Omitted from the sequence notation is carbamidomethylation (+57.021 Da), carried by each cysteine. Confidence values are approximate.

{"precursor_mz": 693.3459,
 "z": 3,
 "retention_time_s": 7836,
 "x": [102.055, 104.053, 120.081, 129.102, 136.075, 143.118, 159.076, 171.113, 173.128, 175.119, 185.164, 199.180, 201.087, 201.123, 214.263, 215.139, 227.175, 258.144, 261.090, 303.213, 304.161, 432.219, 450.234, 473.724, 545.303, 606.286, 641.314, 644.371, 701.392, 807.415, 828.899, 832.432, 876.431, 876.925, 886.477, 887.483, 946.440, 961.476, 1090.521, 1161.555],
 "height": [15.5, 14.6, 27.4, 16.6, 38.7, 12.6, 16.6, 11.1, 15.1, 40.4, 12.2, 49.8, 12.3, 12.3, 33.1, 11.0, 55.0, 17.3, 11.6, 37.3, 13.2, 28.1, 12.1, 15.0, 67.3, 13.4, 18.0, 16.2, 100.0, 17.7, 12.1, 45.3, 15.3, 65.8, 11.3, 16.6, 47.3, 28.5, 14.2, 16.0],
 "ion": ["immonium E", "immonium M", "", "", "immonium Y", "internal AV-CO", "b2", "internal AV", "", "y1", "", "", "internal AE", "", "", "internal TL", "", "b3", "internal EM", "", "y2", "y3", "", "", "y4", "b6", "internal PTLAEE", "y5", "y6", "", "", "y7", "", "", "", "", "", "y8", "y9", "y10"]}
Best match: SAVGYQPTLAEEMGVLQER (confidence 99%)
Error: +0.4 ppm
Explained intensity: 54%
Cleavages seen: 13 of 18
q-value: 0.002
Measured neutral mass: 2077.016 Da
Peptide ends: one end was not made by the enzyme
Residues the ladder does not order: S1-A2, G4-Q6, P7-L9

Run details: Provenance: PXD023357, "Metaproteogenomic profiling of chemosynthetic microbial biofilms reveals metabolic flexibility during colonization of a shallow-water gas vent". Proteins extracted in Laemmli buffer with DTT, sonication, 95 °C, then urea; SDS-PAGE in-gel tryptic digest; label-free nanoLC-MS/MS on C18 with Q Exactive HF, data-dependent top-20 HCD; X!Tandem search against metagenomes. The sample: organism: microbial mat metagenome (Epsilon- and Gammaproteobacteria); material: filamentous microbial biofilm; setting: shallow-water marine gas vent, about 3 m depth; extract: total protein, Laemmli buffer and urea, in-gel trypsin digest; method: label-free nanoLC-MS/MS, C18, Q Exactive HF, data-dependent acquisition. enzyme=trypsin.